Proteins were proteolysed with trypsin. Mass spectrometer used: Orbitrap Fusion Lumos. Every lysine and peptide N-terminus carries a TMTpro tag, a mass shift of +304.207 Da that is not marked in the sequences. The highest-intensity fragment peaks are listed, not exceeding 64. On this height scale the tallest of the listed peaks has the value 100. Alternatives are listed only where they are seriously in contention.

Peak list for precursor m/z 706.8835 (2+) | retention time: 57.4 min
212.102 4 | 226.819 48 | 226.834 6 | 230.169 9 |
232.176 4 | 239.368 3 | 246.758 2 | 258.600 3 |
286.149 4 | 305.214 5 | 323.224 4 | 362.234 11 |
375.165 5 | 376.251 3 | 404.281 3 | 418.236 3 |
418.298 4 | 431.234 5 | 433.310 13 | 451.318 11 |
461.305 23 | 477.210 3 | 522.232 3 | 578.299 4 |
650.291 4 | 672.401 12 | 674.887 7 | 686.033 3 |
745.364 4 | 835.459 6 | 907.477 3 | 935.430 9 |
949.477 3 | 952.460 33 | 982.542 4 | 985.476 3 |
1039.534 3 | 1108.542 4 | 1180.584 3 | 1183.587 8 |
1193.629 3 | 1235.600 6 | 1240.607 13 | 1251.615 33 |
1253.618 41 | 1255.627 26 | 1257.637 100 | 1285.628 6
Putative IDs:
- GVPNYFGAQR [firm, 99%]
PTMs: only the fixed ones; Formula: C58[13C]7H98N16[15N]2O17; Monoisotopic mass: 1411.7533 Da; Precursor error: -0.6 ppm; Intensity explained: 28%; Bonds covered: 6 of 9; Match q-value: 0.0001; Residues the ladder does not order: P3-N4, A8-R10
Fragment matches: y4+ (431.234), y5+ (578.299), y8+ (952.460), b1+ (362.234), b2+ (461.305), b4+ (672.401), b5+ (835.459), b6+ (982.542), b7+ (1039.534), y2-NH3+ (286.149), y8-NH3+ (935.430), a2+ (433.310), int(PNY) (375.165), int(PNYF) (522.232), int(PNYFGA) (650.291), cleaved tag (305.214)